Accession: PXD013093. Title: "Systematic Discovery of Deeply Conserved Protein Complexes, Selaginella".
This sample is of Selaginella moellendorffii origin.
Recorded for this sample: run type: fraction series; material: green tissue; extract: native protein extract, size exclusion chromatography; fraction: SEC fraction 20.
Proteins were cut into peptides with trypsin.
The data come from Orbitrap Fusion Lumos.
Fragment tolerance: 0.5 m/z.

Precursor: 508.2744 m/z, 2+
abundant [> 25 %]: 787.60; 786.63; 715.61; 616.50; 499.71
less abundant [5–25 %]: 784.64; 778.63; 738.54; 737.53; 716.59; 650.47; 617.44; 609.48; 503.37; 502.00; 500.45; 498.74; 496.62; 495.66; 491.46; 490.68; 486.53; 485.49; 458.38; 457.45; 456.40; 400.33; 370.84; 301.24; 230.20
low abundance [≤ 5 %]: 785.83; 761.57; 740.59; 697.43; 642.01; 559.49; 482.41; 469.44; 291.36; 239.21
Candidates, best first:
1) TQAVLPDGSK, 99%
Modifications: none
Elemental formula: C43H74N12O16
Calculated mass: 1014.5346 Da
Matched intensity: 61%
Cleavages seen: 5 of 9
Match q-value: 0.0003
Neutral mass: 1014.534 Da
Residues the ladder does not order: T1-Q2, P6-D7, G8-K10
Assigned peaks: 786.63 y8 | 499.71 precursor-18^2+ | 787.60 y8 M+1 | 715.61 y7 | 616.50 y6 | 230.20 b2 | 400.33 b4 | 301.24 b3 | 617.44 y6 M+1 | 716.59 y7 M+1 | 503.37 y5 | 291.36 y3